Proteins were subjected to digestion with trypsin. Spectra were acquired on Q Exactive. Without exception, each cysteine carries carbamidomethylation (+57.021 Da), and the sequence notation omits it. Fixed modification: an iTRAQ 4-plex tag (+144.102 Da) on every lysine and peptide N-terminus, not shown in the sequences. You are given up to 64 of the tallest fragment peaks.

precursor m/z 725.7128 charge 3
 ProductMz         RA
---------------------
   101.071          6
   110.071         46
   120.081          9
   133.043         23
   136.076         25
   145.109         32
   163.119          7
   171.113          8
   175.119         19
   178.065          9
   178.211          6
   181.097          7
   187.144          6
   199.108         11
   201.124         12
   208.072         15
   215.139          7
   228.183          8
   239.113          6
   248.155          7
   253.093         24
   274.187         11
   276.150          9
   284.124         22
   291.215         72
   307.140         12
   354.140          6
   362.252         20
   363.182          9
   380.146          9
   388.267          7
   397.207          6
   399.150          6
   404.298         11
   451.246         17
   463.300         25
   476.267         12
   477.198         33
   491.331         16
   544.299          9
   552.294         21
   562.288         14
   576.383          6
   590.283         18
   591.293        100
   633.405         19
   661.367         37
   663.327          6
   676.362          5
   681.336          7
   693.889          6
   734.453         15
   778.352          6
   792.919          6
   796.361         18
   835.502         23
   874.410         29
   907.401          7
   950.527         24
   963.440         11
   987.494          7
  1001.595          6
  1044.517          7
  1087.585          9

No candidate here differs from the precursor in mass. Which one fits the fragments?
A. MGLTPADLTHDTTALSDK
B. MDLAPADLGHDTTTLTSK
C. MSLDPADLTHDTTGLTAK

MSLDPADLTHDTTGLTAK (C).

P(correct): 99%
Annotation:
| m/z | ion |
|---|---|
| 110.071 | Imm-H |
| 145.109 | intact tag |
| 171.113 | internal GL |
| 187.144 | internal LT-CO |
| 201.124 | internal SL |
| 215.139 | internal LT |
| 239.113 | internal TH |
| 248.155 | a1 |
| 253.093 | internal HD |
| 274.187 | y1-NH3 |
| 276.150 | b1 |
| 284.124 | internal DPA |
| 291.215 | y1 |
| 354.140 | internal THD |
| 362.252 | y2 |
| 363.182 | b2 |
| 397.207 | internal LDPA |
| 399.150 | internal DPAD |
| 463.300 | y3 |
| 476.267 | b3 |
| 544.299 | y9²⁺ |
| 576.383 | y4 |
| 591.293 | b4 |
| 633.405 | y5 |
| 734.453 | y6 |
| 792.919 | y14²⁺ |
| 835.502 | y7 |
| 874.410 | b7 |
| 950.527 | y8 |
| 987.494 | b8 |
| 1087.585 | y9 |